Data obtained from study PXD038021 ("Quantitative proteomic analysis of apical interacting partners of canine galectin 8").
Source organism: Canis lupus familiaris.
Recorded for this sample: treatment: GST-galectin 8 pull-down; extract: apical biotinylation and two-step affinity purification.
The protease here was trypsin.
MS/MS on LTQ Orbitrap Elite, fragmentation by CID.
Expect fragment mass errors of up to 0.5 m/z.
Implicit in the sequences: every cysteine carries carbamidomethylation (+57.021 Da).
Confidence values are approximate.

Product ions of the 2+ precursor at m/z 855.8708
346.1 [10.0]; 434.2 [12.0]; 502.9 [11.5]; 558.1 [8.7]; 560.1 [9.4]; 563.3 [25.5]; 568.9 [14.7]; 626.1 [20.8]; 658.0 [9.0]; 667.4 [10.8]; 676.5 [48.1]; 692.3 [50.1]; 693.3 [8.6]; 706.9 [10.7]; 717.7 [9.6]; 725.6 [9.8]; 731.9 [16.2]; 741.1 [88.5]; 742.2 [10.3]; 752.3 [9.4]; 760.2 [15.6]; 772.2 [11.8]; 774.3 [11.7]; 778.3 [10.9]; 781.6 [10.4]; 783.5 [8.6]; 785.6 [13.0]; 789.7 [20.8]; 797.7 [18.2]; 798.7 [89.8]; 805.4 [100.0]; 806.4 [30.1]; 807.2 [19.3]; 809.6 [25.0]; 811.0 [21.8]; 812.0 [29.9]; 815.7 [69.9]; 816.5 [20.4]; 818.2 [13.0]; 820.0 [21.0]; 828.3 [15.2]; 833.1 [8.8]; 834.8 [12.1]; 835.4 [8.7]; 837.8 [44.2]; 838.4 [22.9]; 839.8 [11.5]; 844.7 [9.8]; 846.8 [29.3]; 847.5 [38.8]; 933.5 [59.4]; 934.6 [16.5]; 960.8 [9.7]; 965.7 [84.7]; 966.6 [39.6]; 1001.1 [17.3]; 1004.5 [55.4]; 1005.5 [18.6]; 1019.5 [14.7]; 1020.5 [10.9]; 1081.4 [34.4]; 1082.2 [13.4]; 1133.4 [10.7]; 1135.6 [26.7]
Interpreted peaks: y3 434.2, y8++ 502.9, b5-H2O 558.1, y4 563.3, y11++ 676.5, y5 692.3, y5 isotope 693.3, y12++ 741.1, b7-H2O 760.2, b7 778.3, y13++ 798.7, y6 805.4, y6 isotope 806.4, p-H2O++ 846.8, y7 933.5, y7 isotope 934.6, y8 1004.5, y8 isotope 1005.5, b9 1019.5, b9 isotope 1020.5, y9 1135.6
Leading candidate: DDETDMAKLEECVR, confident
PTMs: only the fixed ones | Calculated monoisotopic mass: 1709.7237 Da | Matched intensity: 47% | Bond coverage: 10 of 13 | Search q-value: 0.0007 | Measured neutral mass: 1709.727 Da | Order taken from the database: T4-D5, C12-R14